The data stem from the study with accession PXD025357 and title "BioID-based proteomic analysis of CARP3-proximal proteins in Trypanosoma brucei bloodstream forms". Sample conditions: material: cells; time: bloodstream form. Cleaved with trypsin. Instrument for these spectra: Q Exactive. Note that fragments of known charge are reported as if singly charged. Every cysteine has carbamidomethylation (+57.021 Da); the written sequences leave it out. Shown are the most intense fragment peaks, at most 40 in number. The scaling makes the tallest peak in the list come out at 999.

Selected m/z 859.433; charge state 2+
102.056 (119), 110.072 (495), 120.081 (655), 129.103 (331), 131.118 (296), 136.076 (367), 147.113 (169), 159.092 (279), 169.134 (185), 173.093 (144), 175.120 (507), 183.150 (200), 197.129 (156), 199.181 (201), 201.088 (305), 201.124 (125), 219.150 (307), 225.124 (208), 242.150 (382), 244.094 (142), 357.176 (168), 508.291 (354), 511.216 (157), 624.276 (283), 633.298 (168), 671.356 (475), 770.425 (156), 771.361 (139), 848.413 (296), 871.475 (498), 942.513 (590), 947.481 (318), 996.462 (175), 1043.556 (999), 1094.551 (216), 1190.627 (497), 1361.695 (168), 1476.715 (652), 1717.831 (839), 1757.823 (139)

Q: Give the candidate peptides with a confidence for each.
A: IQDGNFTATVYGYIR (confidence 0.99)

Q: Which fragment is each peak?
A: 120.081 is immonium F | 136.076 is immonium Y | 173.093 is internal-TA | 175.120 is y1 | 201.124 is internal-TV | 225.124 is b2-NH3 | 242.150 is b2 | 244.094 is internal-QD | 357.176 is b3 | 508.291 is y4 | 511.216 is b5-NH3 | 671.356 is y5 | 770.425 is y6 | 871.475 is y7 | 942.513 is y8 | 1043.556 is y9 | 1190.627 is y10 | 1361.695 is y12 | 1476.715 is y13

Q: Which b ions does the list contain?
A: b2 and b3.

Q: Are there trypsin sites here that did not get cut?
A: No.